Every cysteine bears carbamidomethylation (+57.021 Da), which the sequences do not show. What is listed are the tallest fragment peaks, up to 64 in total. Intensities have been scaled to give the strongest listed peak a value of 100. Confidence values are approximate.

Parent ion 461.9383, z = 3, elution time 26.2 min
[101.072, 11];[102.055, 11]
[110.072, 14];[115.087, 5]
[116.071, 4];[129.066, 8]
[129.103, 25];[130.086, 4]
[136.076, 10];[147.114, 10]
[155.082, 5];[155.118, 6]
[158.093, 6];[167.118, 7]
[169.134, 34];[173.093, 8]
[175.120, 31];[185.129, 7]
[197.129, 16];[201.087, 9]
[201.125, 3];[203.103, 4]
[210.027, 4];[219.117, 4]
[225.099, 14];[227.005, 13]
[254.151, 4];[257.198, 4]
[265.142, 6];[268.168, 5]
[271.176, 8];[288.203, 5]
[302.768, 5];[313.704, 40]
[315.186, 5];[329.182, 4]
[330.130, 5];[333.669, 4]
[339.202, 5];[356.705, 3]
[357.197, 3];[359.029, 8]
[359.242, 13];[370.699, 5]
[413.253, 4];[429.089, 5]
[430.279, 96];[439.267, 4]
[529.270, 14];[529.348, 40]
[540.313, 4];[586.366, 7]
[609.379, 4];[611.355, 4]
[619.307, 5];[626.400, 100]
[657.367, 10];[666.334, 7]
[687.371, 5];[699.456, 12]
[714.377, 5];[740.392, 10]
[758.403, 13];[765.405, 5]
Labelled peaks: 175.12: y1 +R; 288.20: y2 +L; 359.24: y3 +A; 430.28: y4 +A; 529.35: y5 +V; 626.40: y6 +P; 313.70: y6²⁺; 257.20: b2 +KK; 129.10: b2²⁺; 329.18: b6²⁺; 758.40: b7 +T; 158.09: y1-NH3; 271.18: y2-NH3; 413.25: y4-NH3; 609.38: y6-NH3; 439.27: b4-H2O; 740.39: b7-H2O; 370.70: b7-H2O²⁺; 155.08: int AT-H2O; 169.13: int PV-CO; 173.09: int AT; 185.13: int AL; 197.13: int PV; 201.09: int AE; 268.17: int PVA; 330.13: int AEE; 339.20: int PVAA; 102.06: imm E
Putative peptide: KKAEEATPVAALR
Confidence: 99%
Could also be: none in contention
Modified residues: none | Elemental formula: C60H106N18O19 | Theoretical neutral mass: 1382.7882 Da | Error: +3.5 ppm | Intensity explained: 68% | Order taken from the database: A3-A6

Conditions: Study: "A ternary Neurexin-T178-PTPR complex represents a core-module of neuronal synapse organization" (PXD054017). The study covers Mus musculus and Rattus norvegicus. The proteins underwent trypsin digestion. Acquired with HCD fragmentation.